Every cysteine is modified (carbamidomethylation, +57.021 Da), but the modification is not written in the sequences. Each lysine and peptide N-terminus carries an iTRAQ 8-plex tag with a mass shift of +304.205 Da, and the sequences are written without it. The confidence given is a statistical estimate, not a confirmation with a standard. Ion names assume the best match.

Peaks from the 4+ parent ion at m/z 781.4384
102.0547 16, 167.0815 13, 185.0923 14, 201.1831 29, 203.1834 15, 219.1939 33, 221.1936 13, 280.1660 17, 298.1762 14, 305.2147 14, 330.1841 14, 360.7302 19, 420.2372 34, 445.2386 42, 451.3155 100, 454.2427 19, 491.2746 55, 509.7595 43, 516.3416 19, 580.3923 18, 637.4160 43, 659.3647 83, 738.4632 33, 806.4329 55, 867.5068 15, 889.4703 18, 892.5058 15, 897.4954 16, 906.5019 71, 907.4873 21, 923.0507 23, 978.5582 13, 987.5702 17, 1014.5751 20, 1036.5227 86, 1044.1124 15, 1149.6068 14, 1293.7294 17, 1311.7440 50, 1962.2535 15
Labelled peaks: y1 = 451.3155; y9 = 1311.7440; y11(2+) = 923.0507; y12(2+) = 987.5702; y13(2+) = 1044.1124; b1 = 420.2372; b2 = 491.2746; b4 = 659.3647; b5 = 806.4329; b6 = 907.4873; b7 = 1036.5227; b8 = 1149.6068; b11(2+) = 906.5019; y9-H2O = 1293.7294; y12-H2O(2+) = 978.5582; b6-H2O = 889.4703; b11-H2O(2+) = 897.4954; Imm-E = 102.0547; cleaved tag = 305.2147
Peptide: DAPAFTELETKP[Oxidation]SIFETGIK, probability 0.99
Modifications: oxidation on P12; Theoretical neutral mass: 3121.7315 Da; Intensity explained: 61%; Measured neutral mass: 3121.724 Da; Residues the ladder does not order: P3-A4, T10-K11, P12-I19

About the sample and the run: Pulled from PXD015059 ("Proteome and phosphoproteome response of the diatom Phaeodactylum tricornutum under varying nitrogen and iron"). Source species: Phaeodactylum tricornutum. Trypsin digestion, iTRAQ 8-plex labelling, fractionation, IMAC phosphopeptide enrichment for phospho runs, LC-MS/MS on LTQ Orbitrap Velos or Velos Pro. The sample: material: cells; fraction: fraction 2. MS/MS acquired on LTQ Orbitrap Velos.